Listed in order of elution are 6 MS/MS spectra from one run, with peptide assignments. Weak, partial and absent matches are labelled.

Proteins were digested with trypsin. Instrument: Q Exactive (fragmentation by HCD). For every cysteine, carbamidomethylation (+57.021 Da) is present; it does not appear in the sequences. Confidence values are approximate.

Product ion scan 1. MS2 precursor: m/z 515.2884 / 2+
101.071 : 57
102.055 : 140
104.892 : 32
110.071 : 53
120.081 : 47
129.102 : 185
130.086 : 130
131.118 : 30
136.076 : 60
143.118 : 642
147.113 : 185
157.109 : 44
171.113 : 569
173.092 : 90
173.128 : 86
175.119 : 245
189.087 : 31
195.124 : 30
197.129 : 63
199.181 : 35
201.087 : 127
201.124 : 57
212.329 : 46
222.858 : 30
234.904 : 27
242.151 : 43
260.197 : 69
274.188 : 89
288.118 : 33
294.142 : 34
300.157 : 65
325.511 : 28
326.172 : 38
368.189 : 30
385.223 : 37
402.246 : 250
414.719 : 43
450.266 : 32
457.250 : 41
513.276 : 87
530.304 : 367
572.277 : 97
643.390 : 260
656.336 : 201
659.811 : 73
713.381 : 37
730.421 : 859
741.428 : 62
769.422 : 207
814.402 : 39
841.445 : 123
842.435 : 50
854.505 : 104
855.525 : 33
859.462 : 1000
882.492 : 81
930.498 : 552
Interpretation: VAESLQQVR
Match confidence: very high, 99%
Share of listed intensity explained: 72%; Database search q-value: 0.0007; From protein: Signal transducer and activator of transcription 1-alpha/beta (STAT1, P42224)
Fragment matches:
101.071 : 57 <immonium Q>
102.055 : 140 <immonium E>
104.892 : 32 <?>
110.071 : 53 <?>
120.081 : 47 <?>
129.102 : 185 <?>
130.086 : 130 <?>
131.118 : 30 <?>
136.076 : 60 <?>
143.118 : 642 <a2>
147.113 : 185 <?>
157.109 : 44 <y1-H2O>
171.113 : 569 <b2>
173.092 : 90 <internal AE-CO>
173.128 : 86 <internal SL-CO>
175.119 : 245 <y1>
189.087 : 31 <?>
195.124 : 30 <?>
197.129 : 63 <?>
199.181 : 35 <?>
201.087 : 127 <internal AE>
201.124 : 57 <internal SL>
212.329 : 46 <?>
222.858 : 30 <?>
234.904 : 27 <?>
242.151 : 43 <internal LQ>
260.197 : 69 <?>
274.188 : 89 <y2>
288.118 : 33 <internal AES>
294.142 : 34 <?>
300.157 : 65 <b3>
325.511 : 28 <?>
326.172 : 38 <?>
368.189 : 30 <?>
385.223 : 37 <y3-NH3>
402.246 : 250 <y3>
414.719 : 43 <?>
450.266 : 32 <?>
457.250 : 41 <?>
513.276 : 87 <y4-NH3>
530.304 : 367 <y4>
572.277 : 97 <?>
643.390 : 260 <y5>
656.336 : 201 <?>
659.811 : 73 <?>
713.381 : 37 <?>
730.421 : 859 <y6>
741.428 : 62 <?>
769.422 : 207 <?>
814.402 : 39 <?>
841.445 : 123 <y7-H2O>
842.435 : 50 <y7-NH3>
854.505 : 104 <?>
855.525 : 33 <?>
859.462 : 1000 <y7>
882.492 : 81 <?>
930.498 : 552 <y8>

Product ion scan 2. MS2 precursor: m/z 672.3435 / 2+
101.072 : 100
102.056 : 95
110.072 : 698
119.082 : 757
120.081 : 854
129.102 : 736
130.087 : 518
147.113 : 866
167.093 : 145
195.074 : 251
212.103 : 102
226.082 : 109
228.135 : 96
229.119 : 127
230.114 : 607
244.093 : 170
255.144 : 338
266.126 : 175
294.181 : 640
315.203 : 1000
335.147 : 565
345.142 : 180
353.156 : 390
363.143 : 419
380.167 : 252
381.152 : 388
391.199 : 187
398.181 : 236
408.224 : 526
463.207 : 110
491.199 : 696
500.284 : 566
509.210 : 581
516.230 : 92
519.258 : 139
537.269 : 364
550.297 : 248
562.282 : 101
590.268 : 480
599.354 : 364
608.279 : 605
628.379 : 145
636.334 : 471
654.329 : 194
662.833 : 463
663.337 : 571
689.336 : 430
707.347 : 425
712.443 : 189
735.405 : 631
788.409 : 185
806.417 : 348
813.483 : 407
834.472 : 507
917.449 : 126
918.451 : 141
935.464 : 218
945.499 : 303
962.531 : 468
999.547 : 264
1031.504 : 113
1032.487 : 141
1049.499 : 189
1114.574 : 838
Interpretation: EGGHQVVVENFK picked at isotope +1
Match confidence: very high, 99%
Share of listed intensity explained: 67%; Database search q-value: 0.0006
Fragment matches:
101.072 : 100 <immonium Q>
102.056 : 95 <a1>
110.072 : 698 <immonium H>
119.082 : 757 <?>
120.081 : 854 <immonium F>
129.102 : 736 <y1-H2O>
130.087 : 518 <y1-NH3>
147.113 : 866 <y1>
167.093 : 145 <?>
195.074 : 251 <?>
212.103 : 102 <?>
226.082 : 109 <b3-H2O>
228.135 : 96 <internal QV>
229.119 : 127 <internal VE>
230.114 : 607 <?>
244.093 : 170 <b3>
255.144 : 338 <?>
266.126 : 175 <internal HQ>
294.181 : 640 <y2>
315.203 : 1000 <?>
335.147 : 565 <?>
345.142 : 180 <?>
353.156 : 390 <a4>
363.143 : 419 <b4-H2O>
380.167 : 252 <internal GGHQ>
381.152 : 388 <b4>
391.199 : 187 <y3-NH3>
398.181 : 236 <?>
408.224 : 526 <y3>
463.207 : 110 <?>
491.199 : 696 <b5-H2O>
500.284 : 566 <?>
509.210 : 581 <b5>
516.230 : 92 <?>
519.258 : 139 <y4-H2O>
537.269 : 364 <y4>
550.297 : 248 <y9++>
562.282 : 101 <?>
590.268 : 480 <b6-H2O>
599.354 : 364 <?>
608.279 : 605 <b6>
628.379 : 145 <?>
636.334 : 471 <y5>
654.329 : 194 <?>
662.833 : 463 <prec-H2O++>
663.337 : 571 <prec-H2O++ isotope>
689.336 : 430 <b7-H2O>
707.347 : 425 <b7>
712.443 : 189 <?>
735.405 : 631 <y6>
788.409 : 185 <b8-H2O>
806.417 : 348 <b8>
813.483 : 407 <?>
834.472 : 507 <y7>
917.449 : 126 <b9-H2O>
918.451 : 141 <b9-H2O isotope>
935.464 : 218 <b9>
945.499 : 303 <y8-NH3>
962.531 : 468 <y8>
999.547 : 264 <?>
1031.504 : 113 <?>
1032.487 : 141 <?>
1049.499 : 189 <b10>
1114.574 : 838 <?>

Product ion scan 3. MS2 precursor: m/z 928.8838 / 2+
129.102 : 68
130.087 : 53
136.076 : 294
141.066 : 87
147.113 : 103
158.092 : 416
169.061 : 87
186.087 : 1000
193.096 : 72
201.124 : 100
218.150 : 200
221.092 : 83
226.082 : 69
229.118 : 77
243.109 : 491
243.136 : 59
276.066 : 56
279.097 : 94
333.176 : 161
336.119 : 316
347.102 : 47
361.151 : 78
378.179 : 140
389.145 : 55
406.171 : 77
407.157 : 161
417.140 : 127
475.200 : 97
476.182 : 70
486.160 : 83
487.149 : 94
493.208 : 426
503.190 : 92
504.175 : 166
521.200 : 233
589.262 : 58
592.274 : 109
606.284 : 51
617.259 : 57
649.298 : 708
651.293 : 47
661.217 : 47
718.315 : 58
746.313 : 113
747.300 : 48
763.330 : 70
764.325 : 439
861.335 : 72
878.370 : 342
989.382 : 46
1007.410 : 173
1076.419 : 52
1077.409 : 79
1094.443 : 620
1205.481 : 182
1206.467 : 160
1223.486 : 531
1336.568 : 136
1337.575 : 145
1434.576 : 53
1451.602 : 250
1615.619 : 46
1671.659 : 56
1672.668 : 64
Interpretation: NAGYDIESENN[Deamidated]GVCDAK
Match confidence: very high, 98%
Share of listed intensity explained: 90%
Fragment matches:
129.102 : 68 <y1-H2O>
130.087 : 53 <y1-NH3>
136.076 : 294 <immonium Y>
141.066 : 87 <?>
147.113 : 103 <y1>
158.092 : 416 <a2>
169.061 : 87 <b2-NH3>
186.087 : 1000 <b2>
193.096 : 72 <internal GY-CO>
201.124 : 100 <y2-NH3>
218.150 : 200 <y2>
221.092 : 83 <internal GY>
226.082 : 69 <b3-NH3>
229.118 : 77 <internal DI>
243.109 : 491 <b3>
243.136 : 59 <internal IE>
276.066 : 56 <internal CD>
279.097 : 94 <internal YD>
333.176 : 161 <y3>
336.119 : 316 <internal GYD>
347.102 : 47 <internal CDA>
361.151 : 78 <?>
378.179 : 140 <a4>
389.145 : 55 <b4-NH3>
406.171 : 77 <b4>
407.157 : 161 <internal AGYD>
417.140 : 127 <?>
475.200 : 97 <y4-H2O>
476.182 : 70 <y4-NH3>
486.160 : 83 <?>
487.149 : 94 <?>
493.208 : 426 <y4>
503.190 : 92 <b5-H2O>
504.175 : 166 <b5-NH3>
521.200 : 233 <b5>
589.262 : 58 <?>
592.274 : 109 <y5>
606.284 : 51 <?>
617.259 : 57 <b6-NH3>
649.298 : 708 <y6>
651.293 : 47 <?>
661.217 : 47 <?>
718.315 : 58 <?>
746.313 : 113 <?>
747.300 : 48 <y7-NH3>
763.330 : 70 <b7>
764.325 : 439 <y7>
861.335 : 72 <y8-NH3>
878.370 : 342 <y8>
989.382 : 46 <?>
1007.410 : 173 <y9>
1076.419 : 52 <b10-NH3>
1077.409 : 79 <y10-NH3>
1094.443 : 620 <y10>
1205.481 : 182 <y11-H2O>
1206.467 : 160 <y11-NH3>
1223.486 : 531 <y11>
1336.568 : 136 <y12>
1337.575 : 145 <y12 isotope>
1434.576 : 53 <y13-NH3>
1451.602 : 250 <y13>
1615.619 : 46 <?>
1671.659 : 56 <?>
1672.668 : 64 <?>

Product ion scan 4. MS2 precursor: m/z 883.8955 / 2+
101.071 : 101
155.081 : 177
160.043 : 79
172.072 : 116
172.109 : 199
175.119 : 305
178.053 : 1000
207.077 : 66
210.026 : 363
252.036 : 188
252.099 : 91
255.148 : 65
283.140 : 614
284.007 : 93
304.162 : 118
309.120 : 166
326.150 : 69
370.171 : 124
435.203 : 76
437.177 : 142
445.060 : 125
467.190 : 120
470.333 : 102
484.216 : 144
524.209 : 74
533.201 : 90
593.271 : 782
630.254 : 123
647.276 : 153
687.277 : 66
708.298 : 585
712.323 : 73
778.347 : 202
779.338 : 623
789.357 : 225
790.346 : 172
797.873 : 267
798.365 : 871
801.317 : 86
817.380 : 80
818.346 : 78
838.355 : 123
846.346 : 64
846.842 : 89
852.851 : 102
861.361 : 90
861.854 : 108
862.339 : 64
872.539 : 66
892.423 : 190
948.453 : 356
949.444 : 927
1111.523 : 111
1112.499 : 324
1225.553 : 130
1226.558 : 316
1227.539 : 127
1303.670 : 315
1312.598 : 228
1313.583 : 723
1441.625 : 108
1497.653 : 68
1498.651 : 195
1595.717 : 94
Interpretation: GNPGQSNYGLAN[Deamidated]SAMER
Match confidence: very high, 99%
Share of listed intensity explained: 63%; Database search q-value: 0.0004
Fragment matches:
101.071 : 101 <immonium Q>
155.081 : 177 <internal PG>
160.043 : 79 <?>
172.072 : 116 <b2>
172.109 : 199 <?>
175.119 : 305 <y1>
178.053 : 1000 <?>
207.077 : 66 <?>
210.026 : 363 <?>
252.036 : 188 <?>
252.099 : 91 <b3-NH3>
255.148 : 65 <?>
283.140 : 614 <internal PGQ>
284.007 : 93 <?>
304.162 : 118 <y2>
309.120 : 166 <b4-NH3>
326.150 : 69 <b4>
370.171 : 124 <internal PGQS>
435.203 : 76 <y3>
437.177 : 142 <b5-NH3>
445.060 : 125 <?>
467.190 : 120 <?>
470.333 : 102 <?>
484.216 : 144 <internal PGQSN>
524.209 : 74 <b6-NH3>
533.201 : 90 <?>
593.271 : 782 <y5>
630.254 : 123 <?>
647.276 : 153 <internal PGQSNY>
687.277 : 66 <?>
708.298 : 585 <y6>
712.323 : 73 <y13-H2O++>
778.347 : 202 <?>
779.338 : 623 <y7>
789.357 : 225 <y15-H2O++>
790.346 : 172 <a8>
797.873 : 267 <?>
798.365 : 871 <y15++>
801.317 : 86 <b8-NH3>
817.380 : 80 <?>
818.346 : 78 <b8>
838.355 : 123 <?>
846.346 : 64 <?>
846.842 : 89 <?>
852.851 : 102 <?>
861.361 : 90 <?>
861.854 : 108 <?>
862.339 : 64 <?>
872.539 : 66 <?>
892.423 : 190 <y8>
948.453 : 356 <?>
949.444 : 927 <y9>
1111.523 : 111 <?>
1112.499 : 324 <y10>
1225.553 : 130 <?>
1226.558 : 316 <y11>
1227.539 : 127 <?>
1303.670 : 315 <?>
1312.598 : 228 <?>
1313.583 : 723 <y12>
1441.625 : 108 <y13>
1497.653 : 68 <?>
1498.651 : 195 <y14>
1595.717 : 94 <y15>

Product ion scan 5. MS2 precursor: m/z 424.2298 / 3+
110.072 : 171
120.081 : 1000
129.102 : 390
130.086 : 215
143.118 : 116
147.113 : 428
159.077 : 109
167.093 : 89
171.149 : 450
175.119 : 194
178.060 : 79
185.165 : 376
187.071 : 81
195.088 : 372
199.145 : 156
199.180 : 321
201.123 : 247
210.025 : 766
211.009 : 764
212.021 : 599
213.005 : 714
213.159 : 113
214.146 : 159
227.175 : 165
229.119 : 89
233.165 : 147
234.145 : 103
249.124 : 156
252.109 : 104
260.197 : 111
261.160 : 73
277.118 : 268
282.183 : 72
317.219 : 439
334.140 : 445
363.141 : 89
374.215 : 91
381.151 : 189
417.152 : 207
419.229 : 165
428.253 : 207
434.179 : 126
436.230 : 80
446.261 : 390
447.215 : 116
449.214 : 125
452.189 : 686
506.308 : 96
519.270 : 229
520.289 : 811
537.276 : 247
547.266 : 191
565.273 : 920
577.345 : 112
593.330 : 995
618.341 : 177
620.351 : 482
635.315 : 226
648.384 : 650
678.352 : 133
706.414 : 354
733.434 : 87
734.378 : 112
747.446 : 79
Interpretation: GHGEALLFEGIK
Match confidence: very high, 99%
Share of listed intensity explained: 45%; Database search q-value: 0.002; From protein: Protein-arginine deiminase type-4 (PADI4, Q9UM07)
Fragment matches:
110.072 : 171 <immonium H>
120.081 : 1000 <immonium F>
129.102 : 390 <y1-H2O>
130.086 : 215 <y1-NH3>
143.118 : 116 <?>
147.113 : 428 <y1>
159.077 : 109 <?>
167.093 : 89 <a2>
171.149 : 450 <?>
175.119 : 194 <?>
178.060 : 79 <?>
185.165 : 376 <?>
187.071 : 81 <?>
195.088 : 372 <b2>
199.145 : 156 <?>
199.180 : 321 <?>
201.123 : 247 <?>
210.025 : 766 <?>
211.009 : 764 <?>
212.021 : 599 <?>
213.005 : 714 <?>
213.159 : 113 <?>
214.146 : 159 <?>
227.175 : 165 <?>
229.119 : 89 <?>
233.165 : 147 <?>
234.145 : 103 <?>
249.124 : 156 <?>
252.109 : 104 <b3>
260.197 : 111 <y2>
261.160 : 73 <?>
277.118 : 268 <?>
282.183 : 72 <?>
317.219 : 439 <y3>
334.140 : 445 <internal FEG>
363.141 : 89 <b4-H2O>
374.215 : 91 <?>
381.151 : 189 <b4>
417.152 : 207 <?>
419.229 : 165 <?>
428.253 : 207 <y4-H2O>
434.179 : 126 <b5-H2O>
436.230 : 80 <?>
446.261 : 390 <y4>
447.215 : 116 <?>
449.214 : 125 <?>
452.189 : 686 <b5>
506.308 : 96 <?>
519.270 : 229 <?>
520.289 : 811 <?>
537.276 : 247 <a6>
547.266 : 191 <b6-H2O>
565.273 : 920 <b6>
577.345 : 112 <?>
593.330 : 995 <y5>
618.341 : 177 <?>
620.351 : 482 <?>
635.315 : 226 <?>
648.384 : 650 <?>
678.352 : 133 <b7>
706.414 : 354 <y6>
733.434 : 87 <?>
734.378 : 112 <?>
747.446 : 79 <?>

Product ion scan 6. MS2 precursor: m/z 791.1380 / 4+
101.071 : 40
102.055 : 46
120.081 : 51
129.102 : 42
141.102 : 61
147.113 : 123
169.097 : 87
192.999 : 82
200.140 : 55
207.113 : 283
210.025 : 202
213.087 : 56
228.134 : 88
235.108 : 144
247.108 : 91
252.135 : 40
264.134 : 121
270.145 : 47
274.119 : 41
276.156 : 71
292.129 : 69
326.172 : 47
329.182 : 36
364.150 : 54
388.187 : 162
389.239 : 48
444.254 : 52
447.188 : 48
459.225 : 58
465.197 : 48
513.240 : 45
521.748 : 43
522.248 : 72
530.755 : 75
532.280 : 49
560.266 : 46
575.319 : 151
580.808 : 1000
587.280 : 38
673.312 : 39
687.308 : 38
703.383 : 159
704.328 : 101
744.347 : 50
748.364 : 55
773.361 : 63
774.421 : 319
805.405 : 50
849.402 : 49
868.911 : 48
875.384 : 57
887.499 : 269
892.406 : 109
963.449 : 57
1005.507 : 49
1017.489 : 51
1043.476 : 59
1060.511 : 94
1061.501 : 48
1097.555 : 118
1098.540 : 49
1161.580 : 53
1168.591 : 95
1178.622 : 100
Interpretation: SFETLNIEPDIVKTEQADAPATSGDNNR[Deamidated]K
Match confidence: moderate, 75%
Not ruled out: SFETLNIEPDIVKTEQADAPATSGDNN[Deamidated]RK [very low, 10%]; SFETLNIEPDIVKTEQADAPATSGDN[Deamidated]NRK [very low, 5%]
Fragment matches for the first candidate:
101.071 : 40 <immonium Q>
102.055 : 46 <immonium E>
120.081 : 51 <immonium F>
129.102 : 42 <y1-H2O>
141.102 : 61 <?>
147.113 : 123 <y1>
169.097 : 87 <?>
192.999 : 82 <?>
200.140 : 55 <?>
207.113 : 283 <a2>
210.025 : 202 <?>
213.087 : 56 <?>
228.134 : 88 <?>
235.108 : 144 <b2>
247.108 : 91 <?>
252.135 : 40 <internal PAT-H2O>
264.134 : 121 <?>
270.145 : 47 <internal PAT>
274.119 : 41 <?>
276.156 : 71 <?>
292.129 : 69 <?>
326.172 : 47 <internal PDI>
329.182 : 36 <internal TLN>
364.150 : 54 <b3>
388.187 : 162 <?>
389.239 : 48 <?>
444.254 : 52 <?>
447.188 : 48 <b4-H2O>
459.225 : 58 <?>
465.197 : 48 <b4>
513.240 : 45 <?>
521.748 : 43 <y10-H2O++>
522.248 : 72 <y10-NH3++>
530.755 : 75 <y10++>
532.280 : 49 <y4>
560.266 : 46 <b5-H2O>
575.319 : 151 <?>
580.808 : 1000 <?>
587.280 : 38 <?>
673.312 : 39 <?>
687.308 : 38 <y6-NH3>
703.383 : 159 <?>
704.328 : 101 <y6>
744.347 : 50 <?>
748.364 : 55 <?>
773.361 : 63 <y7-H2O>
774.421 : 319 <?>
805.405 : 50 <b7>
849.402 : 49 <?>
868.911 : 48 <?>
875.384 : 57 <y8-NH3>
887.499 : 269 <?>
892.406 : 109 <y8>
963.449 : 57 <y9>
1005.507 : 49 <?>
1017.489 : 51 <?>
1043.476 : 59 <y10-NH3>
1060.511 : 94 <y10>
1061.501 : 48 <?>
1097.555 : 118 <?>
1098.540 : 49 <?>
1161.580 : 53 <?>
1168.591 : 95 <?>
1178.622 : 100 <?>